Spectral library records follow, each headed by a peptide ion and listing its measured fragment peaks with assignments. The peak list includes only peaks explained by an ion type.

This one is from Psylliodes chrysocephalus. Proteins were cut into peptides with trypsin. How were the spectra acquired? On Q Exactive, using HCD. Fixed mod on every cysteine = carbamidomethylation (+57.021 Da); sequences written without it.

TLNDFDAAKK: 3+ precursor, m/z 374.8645
84.081, 15% = K-17 immonium
86.097, 52% = L/I immonium
87.056, 8% = N immonium
88.040, 9% = D immonium
120.081, 58% = F immonium
129.102, 37% = y(1)-18
130.086, 6% = y(1)-17
147.113, 15% = y(1)
187.144, 100% = a(2)
200.139, 6% = internal-AK
202.081, 6% = internal-ND-28
209.144, 6% = y(4)^2
215.139, 16% = b(2)
228.133, 6% = internal-LN
230.077, 12% = internal-ND
235.107, 5% = internal-DF-28
263.101, 3% = internal-DF
275.207, 6% = y(2)
346.243, 6% = y(3)
397.708, 6% = y(7)^2
417.282, 11% = y(4)
454.725, 8% = y(8)^2
532.308, 15% = y(5)
679.378, 12% = y(6)
794.401, 9% = y(7)
Confidence: confident

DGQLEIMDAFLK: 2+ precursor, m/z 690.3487
101.071, 51% = Q immonium
102.055, 6% = E immonium
104.053, 6% = M immonium
120.081, 20% = F immonium
129.102, 15% = y(1)-18
130.087, 11% = y(1)-17
145.061, 11% = a(2)
147.113, 25% = y(1)
173.056, 34% = b(2)
186.087, 15% = internal-GQ
215.140, 7% = internal-LE-28
225.123, 5% = internal-LE-18
242.149, 5% = internal-QL
242.186, 7% = y(2)-18
243.134, 12% = internal-LE
260.197, 21% = y(2)
273.118, 5% = a(3)
283.104, 28% = b(3)-18
301.114, 100% = b(3)
318.110, 6% = internal-MDA
334.140, 7% = internal-DAF
407.265, 17% = y(3)
414.197, 16% = b(4)
447.223, 5% = internal-DAFL
465.178, 5% = internal-MDAF
478.303, 19% = y(4)
526.212, 7% = b(5)-17
543.241, 11% = b(5)
593.330, 16% = y(5)
595.316, 7% = y(10)-18^2
724.370, 38% = y(6)
837.455, 49% = y(7)
948.490, 8% = y(8)-18
966.495, 56% = y(8)
1079.579, 36% = y(9)
Confidence: confident

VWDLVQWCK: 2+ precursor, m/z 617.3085
86.097, 100% = L/I immonium
101.071, 6% = Q immonium
129.102, 44% = y(1)-18
130.086, 15% = y(1)-17
147.113, 28% = y(1)
159.091, 34% = W immonium
185.165, 31% = internal-LV-28
201.124, 19% = internal-DL-28
213.160, 20% = internal-LV
228.134, 13% = internal-VQ
229.118, 17% = internal-DL
258.161, 48% = a(2)
286.155, 34% = b(2)
302.113, 19% = internal-WD
307.143, 34% = y(2)
328.186, 11% = internal-DLV
401.182, 32% = b(3)
415.195, 6% = internal-WDL
493.223, 32% = y(3)
514.264, 8% = b(4)
603.274, 9% = y(4)-18
604.255, 17% = y(4)-17
621.279, 23% = y(4)
720.347, 24% = y(5)
833.436, 20% = y(6)
948.460, 65% = y(7)
1134.537, 10% = y(8)
Confidence: confident

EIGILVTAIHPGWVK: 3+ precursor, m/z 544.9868
129.103, 18% = y(1)-18
130.087, 13% = y(1)-17
147.113, 23% = y(1)
215.139, 100% = a(2)
225.124, 24% = b(2)-18
243.133, 24% = b(2)
282.146, 9% = b(3)-18
284.197, 37% = internal-IGI
300.156, 13% = b(3)
395.232, 22% = b(4)-18
504.785, 40% = y(9)^2
554.321, 26% = y(10)^2
586.335, 61% = y(5)
610.863, 21% = y(11)^2
723.391, 26% = y(6)
836.486, 15% = y(7)
907.516, 21% = y(8)
1008.563, 52% = y(9)
Confidence: confident

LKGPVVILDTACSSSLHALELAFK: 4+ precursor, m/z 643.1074
199.180, 26% = internal-IL-28
201.123, 15% = internal-SL
217.081, 12% = internal-DT
227.175, 14% = internal-IL
229.119, 20% = internal-LD
242.185, 16% = b(2)
254.149, 17% = internal-GPV
294.181, 41% = y(2)
330.166, 12% = internal-LDT
353.218, 23% = internal-GPVV
354.243, 13% = b(7)^2
365.219, 22% = y(3)
382.242, 11% = internal-KGPV
464.768, 13% = y(8)^2
478.303, 24% = y(4)
488.249, 11% = y(13)^3
495.331, 20% = b(5)
594.397, 100% = b(6)
607.341, 11% = y(5)
608.331, 17% = y(11)^2
651.857, 40% = y(12)^2
707.481, 83% = b(7)
720.432, 19% = y(6)
723.360, 17% = y(13)-17^2
731.872, 85% = y(13)^2
767.389, 62% = y(14)^2
791.469, 32% = y(7)
817.912, 37% = y(15)^2
866.423, 27% = y(16)-18^2
875.426, 63% = y(16)^2
922.959, 16% = y(17)-18^2
928.524, 44% = y(8)
931.967, 28% = y(17)^2
935.578, 12% = b(9)
1041.596, 11% = y(9)
1128.626, 11% = y(10)
1215.662, 14% = y(11)
1302.707, 21% = y(12)
Confidence: confident

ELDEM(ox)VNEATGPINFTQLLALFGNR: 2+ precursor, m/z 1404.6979
245.077, 6% = internal-DE
277.085, 10% = internal-EM(ox)
289.161, 7% = y(2)
325.187, 6% = internal-PIN
340.151, 6% = b(3)-18
346.183, 76% = y(3)
358.158, 7% = b(3)
361.154, 4% = internal-M(ox)VN
374.100, 7% = internal-DEM(ox)-18
392.112, 27% = internal-DEM(ox)
469.193, 14% = b(4)-18
487.201, 10% = b(4)
490.197, 7% = internal-EM(ox)VN
491.181, 11% = internal-DEM(ox)V
493.251, 100% = y(4)
505.197, 7% = internal-LDEM(ox)
606.337, 68% = y(5)
616.228, 40% = b(5)-18
634.238, 21% = b(5)
669.305, 11% = b(6)-64
677.373, 83% = y(6)
715.297, 15% = b(6)-18
733.306, 22% = b(6)
783.354, 6% = b(7)-64
790.458, 43% = y(7)
829.336, 6% = b(7)-18
830.318, 5% = b(7)-17
847.347, 14% = b(7)
903.544, 29% = y(8)
958.380, 23% = b(8)-18
976.386, 15% = b(8)
1030.405, 6% = b(9)-17
1031.603, 19% = y(9)
1047.423, 13% = b(9)
1130.473, 5% = b(10)-18
1131.464, 7% = b(10)-17
1132.649, 30% = y(10)
1148.479, 9% = b(10)
1279.721, 26% = y(11)
1393.758, 48% = y(12)
1603.898, 62% = y(14)
1643.873, 8% = y(15)-17
1660.915, 100% = y(15)
1744.934, 7% = y(16)-17
1761.967, 74% = y(16)
1815.968, 4% = y(17)-17
1833.009, 49% = y(17)
1962.047, 21% = y(18)
2076.081, 30% = y(19)
2175.132, 8% = y(20)
Confidence: confident